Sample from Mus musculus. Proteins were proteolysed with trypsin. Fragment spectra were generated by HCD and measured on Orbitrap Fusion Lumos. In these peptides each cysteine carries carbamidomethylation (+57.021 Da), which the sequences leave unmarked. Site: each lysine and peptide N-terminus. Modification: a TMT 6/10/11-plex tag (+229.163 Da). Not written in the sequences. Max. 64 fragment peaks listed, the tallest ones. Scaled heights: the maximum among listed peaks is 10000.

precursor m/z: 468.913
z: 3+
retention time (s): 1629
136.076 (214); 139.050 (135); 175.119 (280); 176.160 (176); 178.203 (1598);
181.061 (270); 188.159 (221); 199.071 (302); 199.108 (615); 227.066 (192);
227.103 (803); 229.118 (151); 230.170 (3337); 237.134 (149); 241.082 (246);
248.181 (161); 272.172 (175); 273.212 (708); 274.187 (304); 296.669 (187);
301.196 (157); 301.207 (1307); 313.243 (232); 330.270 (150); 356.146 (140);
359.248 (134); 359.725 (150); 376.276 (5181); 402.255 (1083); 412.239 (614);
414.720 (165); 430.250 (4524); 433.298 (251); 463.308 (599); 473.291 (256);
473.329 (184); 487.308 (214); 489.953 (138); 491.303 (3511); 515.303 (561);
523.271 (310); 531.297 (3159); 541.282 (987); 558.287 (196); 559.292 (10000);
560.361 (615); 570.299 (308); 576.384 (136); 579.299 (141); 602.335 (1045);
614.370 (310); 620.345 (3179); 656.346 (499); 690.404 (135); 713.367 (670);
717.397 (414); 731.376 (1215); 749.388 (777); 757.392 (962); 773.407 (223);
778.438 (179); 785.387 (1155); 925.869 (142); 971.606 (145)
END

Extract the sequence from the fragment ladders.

The precursor sits at m/z 468.913 with charge 3+, so the neutral mass is 1403.717 Da.

y ladder from the C-terminus, baseline water + proton = 19.018:
y1 376.276: +357.258 = K(+229.16)
y2 491.303: +115.027 = D
y3 620.345: +129.042 = E
y4 749.388: +129.043 = E
Beyond the last y ion, up to the whole peptide (MH+): 655.34 = a gap that this step does not resolve

b-ion ladder, read starting at the N-terminus, from a single proton (1.007):
b1 301.207: +300.200 = A with the terminal +229.16
b2 430.250: +129.043 = E
b3 559.292: +129.042 = E
b4 656.346: +97.054 = P
b5 785.387: +129.041 = E
The last b ion falls 601.33 short of MH+ minus water, which corresponds to a gap that this step does not resolve

AEEPEEDK matches; calculated mass 1403.719 Da.

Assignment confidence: secure
Interpreted peaks: 199.108 is EP-28 internal | 227.103 is EP internal | 230.170 is whole tag | 273.212 is a1 | 301.207 is b1 | 356.146 is EEP internal | 359.248 is y1-17 | 376.276 is y1 | 402.255 is a2 | 412.239 is b2-18 | 414.720 is y5-18(2+) | 430.250 is b2 | 473.291 is y2-18 | 491.303 is y2 | 531.297 is a3 | 541.282 is b3-18 | 559.292 is b3 | 602.335 is y3-18 | 620.345 is y3 | 656.346 is b4 | 731.376 is y4-18 | 749.388 is y4 | 757.392 is a5 | 785.387 is b5